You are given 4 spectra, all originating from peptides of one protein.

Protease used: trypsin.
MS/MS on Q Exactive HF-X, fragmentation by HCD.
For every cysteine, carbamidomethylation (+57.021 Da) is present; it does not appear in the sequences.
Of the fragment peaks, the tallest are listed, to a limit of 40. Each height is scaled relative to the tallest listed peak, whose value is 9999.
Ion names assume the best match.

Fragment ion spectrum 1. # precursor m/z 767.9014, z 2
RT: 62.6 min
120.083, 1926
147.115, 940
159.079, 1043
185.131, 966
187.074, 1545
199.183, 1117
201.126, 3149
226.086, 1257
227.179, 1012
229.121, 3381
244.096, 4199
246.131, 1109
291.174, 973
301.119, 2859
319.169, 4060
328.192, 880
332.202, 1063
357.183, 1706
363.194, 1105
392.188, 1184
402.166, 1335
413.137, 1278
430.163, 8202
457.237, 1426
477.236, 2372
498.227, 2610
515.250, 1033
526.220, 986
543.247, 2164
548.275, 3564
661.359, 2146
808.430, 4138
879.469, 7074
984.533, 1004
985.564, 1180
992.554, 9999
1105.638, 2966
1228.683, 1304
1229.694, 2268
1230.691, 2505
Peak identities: 147.115 [y1], 363.194 [y3], 477.236 [y4], 548.275 [y5], 661.359 [y6], 808.430 [y7], 879.469 [y8], 992.554 [y9], 1105.638 [y10], 187.074 [b2], 301.119 [b3], 430.163 [b4], 543.247 [b5], 413.137 [b4-NH3], 526.220 [b5-NH3], 159.079 [a2], 402.166 [a4], 515.250 [a5], 185.131 [internal-IA], 199.183 [internal-II-CO], 226.086 [internal-NE-H2O], 227.179 [internal-II], 244.096 [internal-NE], 332.202 [internal-IAF], 357.183 [internal-NEI], 120.083 [imm. F]
Candidate sequences:
- DANEIIAFIANSEK (confidence 0.99)

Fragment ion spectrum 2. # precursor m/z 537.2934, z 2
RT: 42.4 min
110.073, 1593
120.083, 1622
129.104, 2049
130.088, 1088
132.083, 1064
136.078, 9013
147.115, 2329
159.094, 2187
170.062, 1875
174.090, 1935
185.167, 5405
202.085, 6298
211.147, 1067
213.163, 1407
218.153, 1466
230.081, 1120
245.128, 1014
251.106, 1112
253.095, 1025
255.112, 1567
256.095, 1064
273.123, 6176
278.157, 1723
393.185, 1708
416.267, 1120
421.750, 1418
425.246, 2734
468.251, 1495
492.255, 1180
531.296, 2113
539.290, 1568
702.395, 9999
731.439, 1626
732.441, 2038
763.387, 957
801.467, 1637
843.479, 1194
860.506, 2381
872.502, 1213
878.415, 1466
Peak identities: 147.115 [y1], 278.157 [y2], 393.185 [y3], 492.255 [y4], 702.395 [y6], 801.467 [y7], 872.502 [y8], 202.085 [b2], 273.123 [b3], 129.104 [y1-H2O], 130.088 [y1-NH3], 255.112 [b3-H2O], 256.095 [b3-NH3], 174.090 [a2], 245.128 [a3], 185.167 [internal-LV-CO], 211.147 [internal-PL], 213.163 [internal-LV], 425.246 [internal-PLVD]
Candidate sequences:
- NSAVPLVDMK (confidence 0.99)

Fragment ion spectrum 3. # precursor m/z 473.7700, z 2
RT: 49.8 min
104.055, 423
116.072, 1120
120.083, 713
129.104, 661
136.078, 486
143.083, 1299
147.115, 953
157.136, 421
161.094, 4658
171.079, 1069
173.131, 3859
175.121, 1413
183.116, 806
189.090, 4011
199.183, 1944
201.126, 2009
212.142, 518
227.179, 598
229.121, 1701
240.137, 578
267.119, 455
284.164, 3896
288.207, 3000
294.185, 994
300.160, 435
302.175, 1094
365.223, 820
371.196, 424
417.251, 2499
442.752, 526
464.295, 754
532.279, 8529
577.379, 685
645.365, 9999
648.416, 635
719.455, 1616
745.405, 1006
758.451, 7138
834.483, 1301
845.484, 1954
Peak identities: 175.121 [y1], 288.207 [y2], 417.251 [y3], 532.279 [y4], 645.365 [y5], 758.451 [y6], 845.484 [y7], 189.090 [b2], 302.175 [b3], 171.079 [b2-H2O], 284.164 [b3-H2O], 161.094 [a2], 173.131 [internal-SL-CO], 183.116 [internal-SL-H2O], 199.183 [internal-LI-CO], 201.126 [internal-SL], 227.179 [internal-LI]
Candidate sequences:
- TSLIDELR (confidence 0.99)
Looks chimeric with: LDAAIVAFK/2 at m/z 474.29, with 147.115 [y1], 229.121 [b2], 294.185 [y2], 300.160 [b3], 365.223 [y3], 371.196 [b4], 464.295 [y4], 577.379 [y5], 648.416 [y6], 719.455 [y7], 834.483 [y8]

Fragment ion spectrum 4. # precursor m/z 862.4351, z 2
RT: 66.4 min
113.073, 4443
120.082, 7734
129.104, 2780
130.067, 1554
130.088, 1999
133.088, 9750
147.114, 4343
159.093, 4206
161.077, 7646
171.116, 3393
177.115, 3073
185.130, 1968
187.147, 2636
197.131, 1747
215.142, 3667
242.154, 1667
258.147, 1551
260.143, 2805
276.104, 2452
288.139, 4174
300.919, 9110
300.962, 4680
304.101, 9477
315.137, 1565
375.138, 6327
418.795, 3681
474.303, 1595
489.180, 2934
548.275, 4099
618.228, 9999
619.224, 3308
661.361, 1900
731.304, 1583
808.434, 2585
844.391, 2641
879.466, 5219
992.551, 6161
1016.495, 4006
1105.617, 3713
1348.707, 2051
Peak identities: 147.114 [y1], 548.275 [y5], 661.361 [y6], 808.434 [y7], 879.466 [y8], 992.551 [y9], 1105.617 [y10], 1348.707 [y12], 129.104 [y1-H2O], 130.088 [y1-NH3], 258.147 [y2-H2O], 120.082 [imm. F]
Candidate sequences:
- [Acetyl]-M[Oxidation]DANEIIAFIANSEK (confidence 0.90)

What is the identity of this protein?
2,3,4,5-tetrahydropyridine-2,6-dicarboxylate N-acetyltransferase (dapD, A0A2R8A1P9, Carnobacterium divergens).

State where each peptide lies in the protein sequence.
MDANEIIAFIANSEK (1-15), DANEIIAFIANSEK (2-15), NSAVPLVDMK (76-85), TSLIDELR (224-231).

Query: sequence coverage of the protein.
33 of 233 amino acid residues (14%).